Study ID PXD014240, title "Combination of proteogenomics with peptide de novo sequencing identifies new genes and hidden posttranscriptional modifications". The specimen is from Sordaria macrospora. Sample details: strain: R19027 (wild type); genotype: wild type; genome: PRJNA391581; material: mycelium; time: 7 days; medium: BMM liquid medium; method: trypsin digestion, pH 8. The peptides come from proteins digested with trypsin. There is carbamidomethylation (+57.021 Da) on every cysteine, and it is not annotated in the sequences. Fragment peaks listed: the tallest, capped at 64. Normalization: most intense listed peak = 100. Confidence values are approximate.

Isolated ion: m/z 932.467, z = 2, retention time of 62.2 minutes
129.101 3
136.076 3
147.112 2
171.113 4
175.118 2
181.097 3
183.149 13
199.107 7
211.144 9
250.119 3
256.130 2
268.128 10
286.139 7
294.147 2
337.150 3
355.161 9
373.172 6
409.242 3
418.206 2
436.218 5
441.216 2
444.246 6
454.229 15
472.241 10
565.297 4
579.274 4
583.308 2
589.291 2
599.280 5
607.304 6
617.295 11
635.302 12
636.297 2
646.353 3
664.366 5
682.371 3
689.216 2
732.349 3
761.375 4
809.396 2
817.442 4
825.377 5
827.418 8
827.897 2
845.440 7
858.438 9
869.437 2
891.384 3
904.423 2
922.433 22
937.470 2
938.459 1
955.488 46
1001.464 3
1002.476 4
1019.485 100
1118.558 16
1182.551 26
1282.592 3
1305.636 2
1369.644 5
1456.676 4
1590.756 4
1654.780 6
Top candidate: PLPTSSVYPPPSAEFM[+15.9949]K
Probability: 99%
Mods: oxidation on M16
Explained intensity: 70%
Bonds covered: 10 of 16
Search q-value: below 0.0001
Source protein: Lincomycin-condensing protein lmbA (SMACR_04456, A0A8S8ZUP2)
Residues: 2-18
Order not shown by the fragments: P1-L2, P3-T4, P11-E14
Peak annotations:
- y(9), 1019.485
- y(9)-CH4SO, 955.488
- y(10), 1182.551
- y(8), 922.433
- a(2), 183.149
- internal PTSSVY, 635.302
- internal PTSSV, 472.241
- internal PTS-H2O, 268.128
- b(2), 211.144
- y(8)-CH4SO, 858.438
- internal PT, 199.107
- b(8), 845.440
- internal PTS, 286.139
- internal PTSS, 373.172
- b(7)-H2O, 664.366
- y(7), 825.377
- internal PT-CO, 171.113
- internal PPPSAE, 579.274
- b(6)-H2O, 565.297
- a(8), 817.442
- immonium Y, 136.076
- y(1)-H2O, 129.101
- b(4), 409.242
- b(7), 682.371
- internal PT-H2O, 181.097
- y(9)-H2O, 1001.464
- y(3), 441.216
- y(1), 147.112
- y(2), 294.147
- y(8)-H2O, 904.423
- b(6), 583.308
- internal PSA, 256.130